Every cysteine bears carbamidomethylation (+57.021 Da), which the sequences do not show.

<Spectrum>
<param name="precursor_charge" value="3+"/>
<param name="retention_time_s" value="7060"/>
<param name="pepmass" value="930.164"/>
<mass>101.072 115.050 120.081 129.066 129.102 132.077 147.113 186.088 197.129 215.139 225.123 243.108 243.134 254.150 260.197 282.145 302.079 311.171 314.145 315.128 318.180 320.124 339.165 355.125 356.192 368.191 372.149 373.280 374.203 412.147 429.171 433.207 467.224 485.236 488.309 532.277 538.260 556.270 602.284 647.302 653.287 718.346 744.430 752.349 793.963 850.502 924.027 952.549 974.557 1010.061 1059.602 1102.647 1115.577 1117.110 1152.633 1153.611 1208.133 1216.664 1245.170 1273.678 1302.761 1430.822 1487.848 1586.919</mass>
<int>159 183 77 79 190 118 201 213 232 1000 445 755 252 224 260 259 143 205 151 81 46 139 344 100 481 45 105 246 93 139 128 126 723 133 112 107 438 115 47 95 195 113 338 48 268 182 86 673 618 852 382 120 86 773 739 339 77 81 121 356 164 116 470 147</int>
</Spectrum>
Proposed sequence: ELGGQADVDGFLVGGASLKPEFIDIIK
Probability: 99%
Mods: none; Calculated mass: 2787.4695 Da; Share of listed intensity explained: 87%; Cleavages seen: 20 of 26; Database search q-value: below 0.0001; Neutral mass: 2787.470 Da
Peak identities: 215.139 is a2 | 1010.061 is y19(2+) | 1117.110 is y21(2+) | 243.108 is int(GGQ) | 1152.633 is y22(2+) | 467.224 is b5-H2O | 952.549 is y18(2+) | 974.557 is y8 | 356.192 is int(LGGQ) | 1487.848 is y14 | 225.123 is b2-H2O | 538.260 is b6-H2O | 1059.602 is y20(2+) | 1273.678 is y25(2+) | 339.165 is b4-H2O | 744.430 is y14(2+) | 793.963 is y15(2+) | 260.197 is y2 | 282.145 is b3-H2O | 243.134 is b2 | 373.280 is y3 | 186.088 is int(GQ) | 147.113 is y1 | 653.287 is b7-H2O | 129.102 is y1-H2O | 115.050 is int(GG) | 850.502 is y16(2+) | 1302.761 is y11 | 101.072 is immonium Q | 314.145 is int(GGQA) | 1586.919 is y15 | 320.124 is int(DGF) | 485.236 is b5 | 433.207 is int(DGFL) | 1245.170 is y24(2+) | 1102.647 is y9 | 1430.822 is y13 | 556.270 is b6 | 488.309 is y4 | 372.149 is int(GQAD) | 924.027 is y17(2+) | 1216.664 is y23(2+) | 315.128 is int(QAD) | 129.066 is int(GA) | 1208.133 is y23-NH3(2+) | 120.081 is immonium F | 752.349 is b8-H2O | 602.284 is int(PEFID) | 318.180 is int(GFL)

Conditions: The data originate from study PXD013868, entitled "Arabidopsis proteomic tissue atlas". Sample: Arabidopsis thaliana. Recorded for this sample: strain: Columbia-0; genotype: wild type. The proteins underwent trypsin digestion. Setup: Q Exactive HF, HCD.